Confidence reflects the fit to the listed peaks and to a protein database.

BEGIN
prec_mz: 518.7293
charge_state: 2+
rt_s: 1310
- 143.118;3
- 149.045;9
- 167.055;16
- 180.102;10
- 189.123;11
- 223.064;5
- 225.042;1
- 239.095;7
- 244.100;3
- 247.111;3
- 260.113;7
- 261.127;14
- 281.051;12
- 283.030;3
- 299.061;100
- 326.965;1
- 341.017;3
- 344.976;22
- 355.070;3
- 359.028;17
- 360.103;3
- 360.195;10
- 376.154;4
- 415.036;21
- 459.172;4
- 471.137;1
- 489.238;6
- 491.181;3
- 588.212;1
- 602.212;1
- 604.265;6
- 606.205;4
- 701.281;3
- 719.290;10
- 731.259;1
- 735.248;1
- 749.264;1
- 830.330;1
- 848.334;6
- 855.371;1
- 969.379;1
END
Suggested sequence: IM[Oxidation]VEDDEAV - 0.99
Modifications: oxidation on M2 | Chemical formula: C42H69N9O19S | Share of listed intensity explained: 20% | Cleavages seen: 6 of 8 | Protein match: PCI domain-containing protein (SS50377_16940, V6LHV3) | Location: 305-313 | Precursor neutral mass: 1035.444 Da | Order not fixed by the main ion series: I1-M2, A8-V9
Fragment assignments: [(189.123, "y2"), (261.127, "b2"), (360.195, "b3"), (489.238, "b4"), (604.265, "b5"), (719.290, "b6"), (848.334, "b7"), (701.281, "b6-18"), (830.330, "b7-18"), (855.371, "b8-64")]

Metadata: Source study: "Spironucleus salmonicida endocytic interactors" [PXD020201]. The sample material stems from Spironucleus salmonicida. Recorded for this sample: extract: native anti-HA co-immunoprecipitation eluate. Proteins were subjected to digestion with trypsin. Measurements were performed with Orbitrap Fusion Lumos as the instrument.